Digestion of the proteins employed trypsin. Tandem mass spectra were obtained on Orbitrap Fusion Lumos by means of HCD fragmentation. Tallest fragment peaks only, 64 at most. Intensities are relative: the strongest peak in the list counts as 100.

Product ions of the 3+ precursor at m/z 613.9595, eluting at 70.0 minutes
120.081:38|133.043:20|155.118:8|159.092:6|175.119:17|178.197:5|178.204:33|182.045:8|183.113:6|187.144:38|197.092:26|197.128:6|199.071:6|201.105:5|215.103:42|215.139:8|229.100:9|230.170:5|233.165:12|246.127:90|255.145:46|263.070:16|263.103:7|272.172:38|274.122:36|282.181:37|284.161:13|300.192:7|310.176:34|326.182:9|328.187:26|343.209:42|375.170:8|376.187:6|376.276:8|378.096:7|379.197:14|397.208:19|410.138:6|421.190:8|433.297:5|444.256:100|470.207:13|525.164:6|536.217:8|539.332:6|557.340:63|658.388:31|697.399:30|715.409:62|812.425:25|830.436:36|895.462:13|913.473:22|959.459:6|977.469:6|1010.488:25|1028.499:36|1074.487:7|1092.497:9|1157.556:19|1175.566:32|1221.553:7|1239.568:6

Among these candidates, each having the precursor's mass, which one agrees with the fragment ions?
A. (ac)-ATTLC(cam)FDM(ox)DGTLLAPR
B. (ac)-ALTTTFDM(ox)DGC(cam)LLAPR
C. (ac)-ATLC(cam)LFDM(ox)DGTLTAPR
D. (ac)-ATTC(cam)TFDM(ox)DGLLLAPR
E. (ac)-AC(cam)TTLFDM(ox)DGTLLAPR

C - (ac)-ATLC(cam)LFDM(ox)DGTLTAPR.

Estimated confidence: 0.99
Interpreted peaks: 120.081 [immonium F], 133.043 [immonium C(cam)], 175.119 [y1], 187.144 [int(TL-CO)], 197.092 [b2-H2O], 197.128 [int(TL-H2O)], 215.103 [b2], 215.139 [int(TL)], 246.127 [int(LC(cam)-CO)], 255.145 [y2-NH3], 263.070 [int(DM(ox))], 263.103 [int(FD)], 272.172 [y2], 274.122 [int(LC(cam))], 300.192 [a3], 310.176 [b3-H2O], 326.182 [y3-NH3], 328.187 [b3], 343.209 [y3], 375.170 [int(TLC(cam))], 376.187 [int(LFD)], 378.096 [int(DM(ox)D)], 410.138 [int(FDM(ox))], 421.190 [int(C(cam)LF)], 444.256 [y4], 470.207 [b4-H2O], 525.164 [int(FDM(ox)D)], 536.217 [int(C(cam)LFD)], 539.332 [y5-H2O], 557.340 [y5], 658.388 [y6], 697.399 [y7-H2O], 715.409 [y7], 812.425 [y8-H2O], 830.436 [y8], 913.473 [y9-CH4SO], 959.459 [y9-H2O], 977.469 [y9], 1028.499 [y10-CH4SO], 1074.487 [y10-H2O], 1092.497 [y10], 1175.566 [y11-CH4SO], 1221.553 [y11-H2O], 1239.568 [y11]